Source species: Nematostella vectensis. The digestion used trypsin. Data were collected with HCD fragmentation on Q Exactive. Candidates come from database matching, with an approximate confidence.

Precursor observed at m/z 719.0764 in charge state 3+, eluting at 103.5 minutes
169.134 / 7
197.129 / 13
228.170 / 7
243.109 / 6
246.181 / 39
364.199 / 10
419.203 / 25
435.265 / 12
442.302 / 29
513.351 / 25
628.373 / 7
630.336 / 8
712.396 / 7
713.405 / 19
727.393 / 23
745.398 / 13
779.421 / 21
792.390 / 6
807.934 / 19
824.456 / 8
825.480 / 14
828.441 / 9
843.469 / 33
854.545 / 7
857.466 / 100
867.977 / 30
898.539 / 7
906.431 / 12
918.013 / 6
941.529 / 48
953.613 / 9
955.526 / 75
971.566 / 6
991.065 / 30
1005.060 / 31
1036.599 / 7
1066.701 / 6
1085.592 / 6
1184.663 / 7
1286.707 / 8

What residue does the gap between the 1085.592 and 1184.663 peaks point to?
A gap of 99.071 fits valine (V), residue mass 99.068.

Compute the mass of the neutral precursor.
The value is 2154.207 Da, the product of (m/z − 1.00728) and 3.

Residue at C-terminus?
Lysine, i.e. K.

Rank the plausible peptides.
RFDGVLGIIVTDRDGVPVVK
P(correct): 99%

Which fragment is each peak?
169.134 = int VP-CO, 197.129 = int VP, 228.170 = y2-H2O, 246.181 = y2, 364.199 = b7-H2O++, 419.203 = b3, 435.265 = y8++, 442.302 = y4, 713.405 = parent-NH3+++, 727.393 = b7-H2O, 745.398 = b7, 779.421 = b14++, 807.934 = b15++, 857.466 = b16++, 918.013 = y18-NH3++, 955.526 = b18++, 971.566 = b9, 991.065 = y19-H2O++, 1005.060 = b19++, 1085.592 = y10, 1184.663 = y11, 1286.707 = b12